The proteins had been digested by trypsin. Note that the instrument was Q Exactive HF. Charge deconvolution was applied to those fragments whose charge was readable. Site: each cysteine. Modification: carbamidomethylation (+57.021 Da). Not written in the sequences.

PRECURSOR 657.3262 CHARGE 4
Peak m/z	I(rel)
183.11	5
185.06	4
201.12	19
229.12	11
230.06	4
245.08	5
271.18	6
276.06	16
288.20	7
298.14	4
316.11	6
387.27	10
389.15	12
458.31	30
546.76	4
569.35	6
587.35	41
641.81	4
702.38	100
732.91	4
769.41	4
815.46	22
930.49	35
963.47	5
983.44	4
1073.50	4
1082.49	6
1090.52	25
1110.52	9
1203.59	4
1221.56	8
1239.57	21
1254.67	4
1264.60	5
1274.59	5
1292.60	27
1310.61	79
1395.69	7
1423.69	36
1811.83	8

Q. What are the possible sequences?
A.
- EVVKHECVEEAILCDIDEAVIR - 99%

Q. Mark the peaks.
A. 288.20 -> y2, 387.27 -> y3, 458.31 -> y4, 587.35 -> y5, 702.38 -> y6, 815.46 -> y7, 930.49 -> y8, 1090.52 -> y9, 229.12 -> b2, 1110.52 -> b9, 1239.57 -> b10, 1310.61 -> b11, 1423.69 -> b12, 1811.83 -> b15, 271.18 -> y2-NH3, 569.35 -> y5-H2O, 1073.50 -> y9-NH3, 963.47 -> b8-H2O, 546.76 -> b9-H2O++, 1221.56 -> b10-H2O, 1292.60 -> b11-H2O, 201.12 -> a2, 1395.69 -> a12, 245.08 -> internal-DE, 276.06 -> internal-CD, 316.11 -> internal-DEA, 389.15 -> internal-ECV

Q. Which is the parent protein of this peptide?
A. PABS domain-containing protein (BJF96_g7138, A0A444S2T1), residues 103 to 124.

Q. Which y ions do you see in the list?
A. y2, y3, y4, y5, y6, y7, y8 and y9.

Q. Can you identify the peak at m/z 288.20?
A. The ion y2 accounts for m/z 288.20: the last 2 residues (IR), charge 1+.